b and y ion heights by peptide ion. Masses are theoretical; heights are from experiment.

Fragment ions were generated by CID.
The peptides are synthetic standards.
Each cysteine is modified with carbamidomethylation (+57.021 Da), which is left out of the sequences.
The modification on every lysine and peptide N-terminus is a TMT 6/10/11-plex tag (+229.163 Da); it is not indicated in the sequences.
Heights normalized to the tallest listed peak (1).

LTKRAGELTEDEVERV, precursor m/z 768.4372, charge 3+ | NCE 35
274.187 | 0.04 y2
343.254 | 0.04 b1
403.230 | 0.04 y3
444.302 | 0.04 b2
479.334 | 0.05 b4++
488.733 | 0.05 y8++
502.298 | 0.09 y4
514.853 | 0.05 b5++
543.363 | 0.05 b6++
607.885 | 0.18 b7++
631.341 | 0.51 y5
638.307 | 0.04 y11++
664.427 | 0.04 b8++
714.951 | 0.15 b9++
746.368 | 0.16 y6
751.876 | 0.02 y13++
779.472 | 0.11 b10++
801.560 | 0.09 b3
836.985 | 1.00 b11++
875.411 | 0.04 y7
901.507 | 0.25 b12++
930.505 | 0.04 y14++
951.041 | 0.07 b13++
957.661 | 0.04 b4
976.458 | 0.04 y8
981.029 | 0.04 y15++
1015.562 | 0.36 b14++
1028.698 | 0.07 b5
1089.542 | 0.05 y9
1346.643 | 0.02 y12

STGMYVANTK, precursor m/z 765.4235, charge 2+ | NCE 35
317.202 | 0.23 b1
376.276 | 0.85 y1
418.250 | 0.29 b2
475.271 | 0.28 b3
477.323 | 0.35 y2
556.802 | 0.03 y8++
591.366 | 0.58 y3
606.312 | 0.71 b4
607.326 | 0.14 y9++
662.403 | 1.00 y4
761.472 | 0.05 y5
769.375 | 0.37 b5
868.444 | 0.69 b6
924.535 | 0.55 y6
939.481 | 0.42 b7
1053.524 | 0.32 b8
1055.576 | 0.17 y7
1112.597 | 0.38 y8
1154.571 | 0.38 b9
1213.645 | 0.37 y9

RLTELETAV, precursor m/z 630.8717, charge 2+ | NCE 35
189.123 | 0.01 y2
290.171 | 0.01 y3
365.226 | 0.19 b4++
386.271 | 0.03 b1
421.768 | 0.12 b5++
486.290 | 0.80 b6++
499.355 | 0.03 b2
532.298 | 0.10 y5
536.814 | 0.76 b7++
572.332 | 1.00 b8++
600.403 | 0.04 b3
729.446 | 0.16 b4
842.530 | 0.09 b5
971.572 | 0.23 b6
1072.620 | 0.09 b7
1143.657 | 0.05 b8

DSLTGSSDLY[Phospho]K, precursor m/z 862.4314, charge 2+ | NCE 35
345.197 | 0.35 b1
376.276 | 0.17 y1
432.229 | 0.19 b2
539.755 | 0.04 y7++
545.313 | 0.28 b3
619.305 | 0.13 y2
646.361 | 0.26 b4
703.382 | 0.17 b5
732.389 | 1.00 y3
790.414 | 0.21 b6
847.416 | 0.16 y4
877.446 | 0.07 b7
934.448 | 0.19 y5
992.473 | 0.91 b8
1021.480 | 0.15 y6
1078.502 | 0.33 y7
1105.557 | 0.11 b9
1179.550 | 0.29 y8
1292.634 | 0.06 y9
1348.587 | 0.08 b10
1379.666 | 0.31 y10

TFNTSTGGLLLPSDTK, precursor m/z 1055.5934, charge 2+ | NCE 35
331.218 | 0.02 b1
376.276 | 0.05 y1
477.323 | 0.43 y2
478.286 | 0.12 b2
592.350 | 0.10 y3
615.369 | 0.01 y10++
665.893 | 0.03 y11++
679.382 | 0.03 y4
693.377 | 0.06 b4
776.435 | 1.00 y5
780.409 | 0.07 b5
881.457 | 0.09 b6
889.519 | 0.28 y6
890.488 | 0.14 y15++
938.478 | 0.07 b7
995.500 | 0.11 b8
1002.603 | 0.21 y7
1108.584 | 0.24 b9
1115.687 | 0.04 y8
1172.709 | 0.05 y9
1221.668 | 0.44 b10
1229.730 | 0.11 y10
1330.778 | 0.08 y11
1334.752 | 0.68 b11
1417.810 | 0.06 y12
1518.858 | 0.04 y13
1632.901 | 0.03 y14
1633.864 | 0.24 b14
1734.911 | 0.02 b15
1779.969 | 0.02 y15